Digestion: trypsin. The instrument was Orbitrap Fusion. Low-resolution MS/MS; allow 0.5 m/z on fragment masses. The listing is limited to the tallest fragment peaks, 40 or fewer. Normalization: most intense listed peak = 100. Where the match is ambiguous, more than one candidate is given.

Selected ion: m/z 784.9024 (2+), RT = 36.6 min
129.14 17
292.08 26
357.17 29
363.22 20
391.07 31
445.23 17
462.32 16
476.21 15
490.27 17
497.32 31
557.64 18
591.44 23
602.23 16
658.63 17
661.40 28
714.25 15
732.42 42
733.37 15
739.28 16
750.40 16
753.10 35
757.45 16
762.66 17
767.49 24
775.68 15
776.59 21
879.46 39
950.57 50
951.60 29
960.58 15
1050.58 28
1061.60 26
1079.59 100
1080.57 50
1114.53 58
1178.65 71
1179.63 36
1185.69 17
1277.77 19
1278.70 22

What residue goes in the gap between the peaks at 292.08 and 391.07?
The residue mass of valine (V) is 99.07, which matches the gap of 98.99.

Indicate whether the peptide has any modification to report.
Yes, this peptide has oxidation on M3.

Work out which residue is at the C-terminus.
It is lysine (K).

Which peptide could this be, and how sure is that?
1) GSM[Oxidation]VVEAFAGKDTLK, probability 99%

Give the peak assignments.
476.21: y4, 661.40: y6, 732.42: y7, 879.46: y8, 950.57: y9, 1079.59: y10, 1178.65: y11, 1277.77: y12, 292.08: b3, 391.07: b4, 490.27: b5, 129.14: y1-H2O, 1061.60: y10-H2O, 602.23: b6-NH3, 363.22: a4, 462.32: a5, 733.37: y7 13C, 951.60: y9 13C, 1080.57: y10 13C, 1179.63: y11 13C

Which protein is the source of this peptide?
Protein DUF642 L-GALACTONO-1,4-LACTONE-RESPONSIVE GENE 2 (DGR2, Q94F20), residues 295 to 309; the same sequence is also encoded elsewhere (other genes: 3).

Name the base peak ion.
Ion y10 is the peak at m/z 1079.59: the last 10 residues (EAFAGKDTLK), charge 1+.

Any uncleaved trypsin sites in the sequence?
The chain stayed uncut after K11, which makes 1.